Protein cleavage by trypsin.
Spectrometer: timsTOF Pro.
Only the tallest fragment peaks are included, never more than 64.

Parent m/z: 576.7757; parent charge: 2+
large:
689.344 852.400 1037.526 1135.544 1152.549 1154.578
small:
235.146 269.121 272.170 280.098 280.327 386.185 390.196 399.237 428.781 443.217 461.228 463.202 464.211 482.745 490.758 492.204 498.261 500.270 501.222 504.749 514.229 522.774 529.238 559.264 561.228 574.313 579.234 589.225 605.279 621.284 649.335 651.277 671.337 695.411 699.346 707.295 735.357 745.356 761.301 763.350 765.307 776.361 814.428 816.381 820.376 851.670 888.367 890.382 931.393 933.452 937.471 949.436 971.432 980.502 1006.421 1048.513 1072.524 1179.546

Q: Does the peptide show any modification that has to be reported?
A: Negative.

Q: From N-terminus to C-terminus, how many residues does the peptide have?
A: Residue count: 11.

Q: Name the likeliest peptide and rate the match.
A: DGKYDLAGEGK
Confidence: 0.99

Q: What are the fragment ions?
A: 390.196 is y4; 443.217 is y5-H2O; 461.228 is y5; 464.211 is b4; 490.758 is y9^2+; 561.228 is b5-H2O; 574.313 is y6; 579.234 is b5; 671.337 is y7-H2O; 689.344 is y7; 745.356 is b7-H2O; 763.350 is b7; 820.376 is b8; 852.400 is y8; 931.393 is b9-H2O; 949.436 is b9; 980.502 is y9; 1037.526 is y10; 1152.549 is precursor